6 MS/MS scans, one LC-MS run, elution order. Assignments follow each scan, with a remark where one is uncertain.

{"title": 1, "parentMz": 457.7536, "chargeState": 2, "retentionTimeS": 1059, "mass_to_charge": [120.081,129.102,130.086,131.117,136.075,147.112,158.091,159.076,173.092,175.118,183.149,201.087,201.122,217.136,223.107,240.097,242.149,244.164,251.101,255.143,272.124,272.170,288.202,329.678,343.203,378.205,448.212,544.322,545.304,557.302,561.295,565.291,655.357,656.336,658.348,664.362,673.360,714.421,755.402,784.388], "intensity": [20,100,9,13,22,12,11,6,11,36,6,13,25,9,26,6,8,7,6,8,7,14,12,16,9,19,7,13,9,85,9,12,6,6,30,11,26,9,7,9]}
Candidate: AEAVAAVQR
How sure: 0.80
Close rivals: LQQQELR - 0.10
More than one peptide fits the precursor and some of the fragments.
Fragment annotation for the first candidate: {"y1-17": 158.09, "a2": 173.09, "y1": 175.12, "b2": 201.09, "b3": 272.12, "y5": 544.32, "y7": 714.42}

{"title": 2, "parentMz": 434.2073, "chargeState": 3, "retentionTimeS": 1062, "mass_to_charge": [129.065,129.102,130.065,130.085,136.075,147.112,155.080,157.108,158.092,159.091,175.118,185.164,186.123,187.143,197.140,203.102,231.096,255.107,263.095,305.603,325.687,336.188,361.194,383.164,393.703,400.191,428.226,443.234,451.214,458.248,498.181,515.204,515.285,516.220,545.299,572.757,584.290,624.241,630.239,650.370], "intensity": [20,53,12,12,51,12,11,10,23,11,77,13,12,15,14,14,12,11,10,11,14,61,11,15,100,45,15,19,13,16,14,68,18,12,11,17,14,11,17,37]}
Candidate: RGADDDRGPWR
How sure: 0.99
Mass error: -5.2 ppm
Explained intensity: 48%
Backbone bonds with an ion: 7 of 10
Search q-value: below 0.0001
Species: Mus musculus
Order not shown by the fragments: G2-D4, R7-G8
Fragment annotation: {"internal GA": 129.07, "internal GP": 155.08, "y1-18": 157.11, "y1-17": 158.09, "W immonium": 159.09, "y1": 175.12, "y5^2": 336.19, "y2": 361.19, "b4-17": 383.16, "y6^2": 393.70, "b4": 400.19, "y7^2": 451.21, "y3": 458.25, "y10^2": 572.76, "b6": 630.24}

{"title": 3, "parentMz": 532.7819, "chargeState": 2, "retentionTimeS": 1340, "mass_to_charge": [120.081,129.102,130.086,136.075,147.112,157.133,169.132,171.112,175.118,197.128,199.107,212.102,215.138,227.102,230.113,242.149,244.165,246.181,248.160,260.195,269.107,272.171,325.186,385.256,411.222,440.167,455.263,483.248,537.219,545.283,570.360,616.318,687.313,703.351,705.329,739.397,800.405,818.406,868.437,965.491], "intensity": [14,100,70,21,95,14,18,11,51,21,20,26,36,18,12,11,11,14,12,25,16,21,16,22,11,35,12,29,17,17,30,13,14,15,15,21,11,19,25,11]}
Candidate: VPETQVYTK
How sure: 0.99
Mass error: -5.4 ppm
Explained intensity: 45%
Backbone bonds with an ion: 6 of 8
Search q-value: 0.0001
Species: Mus musculus
Order not shown by the fragments: T4-V6
Fragment annotation: {"y1-18": 129.10, "y1-17": 130.09, "Y immonium": 136.08, "y1": 147.11, "a2": 169.13, "b2": 197.13, "y2": 248.16, "y3": 411.22, "y8^2": 483.25, "y6": 739.40, "y7": 868.44, "y8": 965.49}

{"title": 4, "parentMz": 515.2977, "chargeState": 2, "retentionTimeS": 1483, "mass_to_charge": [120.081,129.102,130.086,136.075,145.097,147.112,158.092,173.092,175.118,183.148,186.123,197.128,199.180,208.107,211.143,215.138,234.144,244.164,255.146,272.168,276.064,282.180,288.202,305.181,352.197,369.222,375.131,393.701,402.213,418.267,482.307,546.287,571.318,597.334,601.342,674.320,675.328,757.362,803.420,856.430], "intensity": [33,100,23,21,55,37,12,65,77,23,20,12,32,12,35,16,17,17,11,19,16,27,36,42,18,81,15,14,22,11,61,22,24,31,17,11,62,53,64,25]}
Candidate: LLKEEELR
How sure: 0.99
Mass error: -5.6 ppm
Explained intensity: 28%
Backbone bonds with an ion: 5 of 7
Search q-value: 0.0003
Species: Mus musculus
Order not shown by the fragments: none
Fragment annotation: {"y1-17": 158.09, "y1": 175.12, "a2": 199.18, "b4-17^2": 234.14, "y2": 288.20, "y6-17^2": 393.70, "y6^2": 402.21, "y4": 546.29, "y5": 675.33, "y6": 803.42}

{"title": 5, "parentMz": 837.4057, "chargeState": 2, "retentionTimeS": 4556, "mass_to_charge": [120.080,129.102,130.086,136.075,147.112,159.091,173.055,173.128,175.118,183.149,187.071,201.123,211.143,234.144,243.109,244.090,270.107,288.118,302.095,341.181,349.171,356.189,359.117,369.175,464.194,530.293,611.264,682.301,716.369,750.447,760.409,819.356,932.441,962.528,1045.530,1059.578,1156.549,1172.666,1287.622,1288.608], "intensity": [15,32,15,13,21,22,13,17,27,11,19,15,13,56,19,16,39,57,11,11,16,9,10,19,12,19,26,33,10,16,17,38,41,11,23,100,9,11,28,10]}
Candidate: ADTVNQILHAFDDSK
How sure: 0.99
Mass error: -5.3 ppm
Explained intensity: 62%
Backbone bonds with an ion: 12 of 14
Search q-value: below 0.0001
Order not shown by the fragments: A1-D2, N5-Q6
Fragment annotation: {"F immonium": 120.08, "y1-18": 129.10, "y1-17": 130.09, "y1": 147.11, "internal TV-28": 173.13, "b2": 187.07, "internal TV": 201.12, "y2": 234.14, "internal NQ": 243.11, "b3-18": 270.11, "b3": 288.12, "y3": 349.17, "internal NQI": 356.19, "b4-18": 369.18, "y4": 464.19, "y5": 611.26, "y6": 682.30, "y7": 819.36, "y8": 932.44, "y9": 1045.53, "y10-17": 1156.55, "y11": 1287.62}

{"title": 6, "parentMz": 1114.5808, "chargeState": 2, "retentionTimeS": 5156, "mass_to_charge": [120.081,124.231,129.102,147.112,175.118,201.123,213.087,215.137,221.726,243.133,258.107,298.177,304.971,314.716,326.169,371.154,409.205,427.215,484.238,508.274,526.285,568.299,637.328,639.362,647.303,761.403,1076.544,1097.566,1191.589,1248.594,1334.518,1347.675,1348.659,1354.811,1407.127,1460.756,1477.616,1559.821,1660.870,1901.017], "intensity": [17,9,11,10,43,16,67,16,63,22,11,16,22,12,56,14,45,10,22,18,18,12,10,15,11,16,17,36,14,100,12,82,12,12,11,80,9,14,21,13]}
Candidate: LEPDITVIVGDLSDSEASVLR
How sure: 0.99
Mass error: -5.1 ppm
Explained intensity: 59%
Backbone bonds with an ion: 10 of 20
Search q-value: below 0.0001
Species: Mus musculus
Order not shown by the fragments: L1-E2, P3-I5, L12-D14, S15-L20
Fragment annotation: {"y1": 175.12, "internal TV": 201.12, "internal PD": 213.09, "a2": 215.14, "b2": 243.13, "internal PDI": 326.17, "internal PDIT": 427.22, "internal PDITV": 526.29, "b5": 568.30, "y7": 761.40, "y10": 1076.54, "y11": 1191.59, "y12": 1248.59, "y13": 1347.68, "y14": 1460.76, "y15": 1559.82, "y16": 1660.87}

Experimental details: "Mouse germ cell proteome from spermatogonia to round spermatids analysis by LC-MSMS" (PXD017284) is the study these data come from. Sample from Mus musculus. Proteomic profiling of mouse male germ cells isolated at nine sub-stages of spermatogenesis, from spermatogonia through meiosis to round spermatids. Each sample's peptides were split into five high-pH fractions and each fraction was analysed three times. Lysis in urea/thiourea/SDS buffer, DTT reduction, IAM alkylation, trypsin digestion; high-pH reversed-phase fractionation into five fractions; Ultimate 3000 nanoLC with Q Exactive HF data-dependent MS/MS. Recorded for this sample: material: male germ cells; fraction: fraction 1. For digestion, trypsin was used. Fragmentation: HCD; instrument: Q Exactive HF.